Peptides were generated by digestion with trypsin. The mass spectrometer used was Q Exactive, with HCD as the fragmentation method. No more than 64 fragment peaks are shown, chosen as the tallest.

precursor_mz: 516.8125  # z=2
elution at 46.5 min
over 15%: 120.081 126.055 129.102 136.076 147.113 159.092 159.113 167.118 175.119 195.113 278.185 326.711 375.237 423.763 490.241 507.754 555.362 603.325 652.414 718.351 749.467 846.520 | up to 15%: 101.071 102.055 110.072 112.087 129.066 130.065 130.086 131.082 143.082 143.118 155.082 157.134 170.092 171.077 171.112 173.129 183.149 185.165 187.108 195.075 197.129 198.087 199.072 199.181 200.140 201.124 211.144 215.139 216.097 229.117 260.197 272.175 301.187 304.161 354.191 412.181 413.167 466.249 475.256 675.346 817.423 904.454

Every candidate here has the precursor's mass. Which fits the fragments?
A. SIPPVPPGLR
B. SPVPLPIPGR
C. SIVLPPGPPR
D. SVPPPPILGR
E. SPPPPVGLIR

The peptide is SVPPPPILGR (D). Ion types: b and y; matched: 2 for A, 5 for B, 3 for C, 10 for D and 1 for E.

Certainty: almost certain, 99%
Fragment matches: 175.119 is y1; 555.362 is y5; 278.185 is y5^2+; 652.414 is y6; 326.711 is y6^2+; 749.467 is y7; 375.237 is y7^2+; 846.520 is y8; 423.763 is y8^2+; 187.108 is b2; 159.113 is a2; 143.118 is int(LG-CO); 167.118 is int(PP-CO); 171.112 is int(LG); 183.149 is int(PI-CO); 195.113 is int(PP); 197.129 is int(VP); 211.144 is int(PI); 112.087 is imm R-NH3